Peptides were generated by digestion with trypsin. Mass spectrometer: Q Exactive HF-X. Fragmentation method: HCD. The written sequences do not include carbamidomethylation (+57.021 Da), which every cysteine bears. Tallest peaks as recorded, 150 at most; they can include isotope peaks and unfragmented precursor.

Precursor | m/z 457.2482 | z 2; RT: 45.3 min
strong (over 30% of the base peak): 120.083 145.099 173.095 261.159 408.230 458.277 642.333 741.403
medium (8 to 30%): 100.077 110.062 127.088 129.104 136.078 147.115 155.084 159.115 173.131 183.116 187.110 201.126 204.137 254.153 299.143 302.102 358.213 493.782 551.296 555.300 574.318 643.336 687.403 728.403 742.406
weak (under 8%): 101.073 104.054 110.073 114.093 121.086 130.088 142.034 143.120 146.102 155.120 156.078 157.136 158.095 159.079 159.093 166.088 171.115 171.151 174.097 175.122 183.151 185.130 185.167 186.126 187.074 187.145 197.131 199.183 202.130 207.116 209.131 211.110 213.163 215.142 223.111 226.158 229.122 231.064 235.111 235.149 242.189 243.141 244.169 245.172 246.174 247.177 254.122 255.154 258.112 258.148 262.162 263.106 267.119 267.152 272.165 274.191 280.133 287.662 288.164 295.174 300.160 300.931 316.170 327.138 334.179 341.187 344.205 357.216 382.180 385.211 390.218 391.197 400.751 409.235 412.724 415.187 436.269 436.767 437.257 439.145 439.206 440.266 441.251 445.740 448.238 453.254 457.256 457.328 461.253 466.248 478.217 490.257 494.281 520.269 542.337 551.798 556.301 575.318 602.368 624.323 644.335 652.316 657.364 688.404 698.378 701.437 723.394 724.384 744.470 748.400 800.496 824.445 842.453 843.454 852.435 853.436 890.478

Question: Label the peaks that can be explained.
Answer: 147.115 (y1+); 204.137 (y2+); 261.159 (y3+); 408.230 (y4+); 555.300 (y5+); 642.333 (y6+); 741.403 (y7+); 842.453 (y8+); 173.095 (b2+); 272.165 (b3+); 129.104 (y1-H2O+); 130.088 (y1-NH3+); 186.126 (y2-H2O+); 187.110 (y2-NH3+); 390.218 (y4-H2O+); 624.323 (y6-H2O+); 723.394 (y7-H2O+); 824.445 (y8-H2O+); 412.724 (y8-H2O++); 155.084 (b2-H2O+); 254.153 (b3-H2O+); 341.187 (b4-H2O+); 145.099 (a2+); 244.169 (a3+); 173.131 (internal TV-CO); 183.116 (internal TV-H2O); 201.126 (internal TV); 207.116 (internal SF-CO); 235.111 (internal SF); 316.170 (internal VSF-H2O); 334.179 (internal VSF); 382.180 (internal SFF); 439.206 (internal SFFG); 120.083 (immonium F); 121.086 (immonium F isotope); 146.102 (a2+ isotope); 174.097 (b2+ isotope); 202.130 (internal TV isotope); 255.154 (b3-H2O+ isotope); 262.162 (y3+ isotope); 409.235 (y4+ isotope); 556.301 (y5+ isotope); 643.336 (y6+ isotope); 644.335 (y6+ 2nd isotope); 742.406 (y7+ isotope); 843.454 (y8+ isotope)

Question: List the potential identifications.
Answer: ATVSFFGGK
Confidence: 99%

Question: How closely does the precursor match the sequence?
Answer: The theoretical value, m/z 457.2425, yields a relative error of +12.4 ppm.

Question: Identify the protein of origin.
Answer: SGNH/GDSL hydrolase family protein (CKN69_02015, A0A2R7ZZ17, Carnobacterium divergens), residues 83 to 91.

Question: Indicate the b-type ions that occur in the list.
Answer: b2 and b3.

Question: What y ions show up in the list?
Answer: y1, y2, y3, y4, y5, y6, y7 and y8.